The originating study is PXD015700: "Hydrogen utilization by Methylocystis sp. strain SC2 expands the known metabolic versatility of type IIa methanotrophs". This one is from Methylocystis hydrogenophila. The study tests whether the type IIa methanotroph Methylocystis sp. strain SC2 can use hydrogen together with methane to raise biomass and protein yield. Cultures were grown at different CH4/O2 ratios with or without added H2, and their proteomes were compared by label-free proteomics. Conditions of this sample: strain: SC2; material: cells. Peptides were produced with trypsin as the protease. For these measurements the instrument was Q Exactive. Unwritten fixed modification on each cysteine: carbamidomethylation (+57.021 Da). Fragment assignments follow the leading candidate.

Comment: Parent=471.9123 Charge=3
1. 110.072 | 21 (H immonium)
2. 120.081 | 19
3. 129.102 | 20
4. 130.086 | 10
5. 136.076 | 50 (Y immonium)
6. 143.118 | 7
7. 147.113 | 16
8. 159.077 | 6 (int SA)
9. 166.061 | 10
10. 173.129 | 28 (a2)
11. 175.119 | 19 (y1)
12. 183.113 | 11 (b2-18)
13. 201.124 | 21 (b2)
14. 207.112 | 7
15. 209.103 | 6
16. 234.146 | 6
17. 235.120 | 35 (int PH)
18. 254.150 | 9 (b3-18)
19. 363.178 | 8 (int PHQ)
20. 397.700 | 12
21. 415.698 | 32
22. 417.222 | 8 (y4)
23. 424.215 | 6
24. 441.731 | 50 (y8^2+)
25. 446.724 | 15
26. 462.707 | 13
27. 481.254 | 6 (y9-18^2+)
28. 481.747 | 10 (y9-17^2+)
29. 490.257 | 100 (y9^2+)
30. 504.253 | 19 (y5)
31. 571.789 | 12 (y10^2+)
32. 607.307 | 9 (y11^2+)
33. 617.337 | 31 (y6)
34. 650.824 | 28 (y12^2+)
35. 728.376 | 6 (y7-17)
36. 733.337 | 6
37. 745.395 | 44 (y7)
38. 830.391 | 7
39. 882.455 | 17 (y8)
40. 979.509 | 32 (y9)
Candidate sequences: {"LSAYPHQLSGGQR": 0.99}
Chemical formula: C61H96N20O19
Monoisotopic mass: 1412.7161 Da
Precursor mass error: -0.7 ppm
Bond coverage: 10 of 12
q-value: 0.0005
Stretches of unproven order: G10-Q12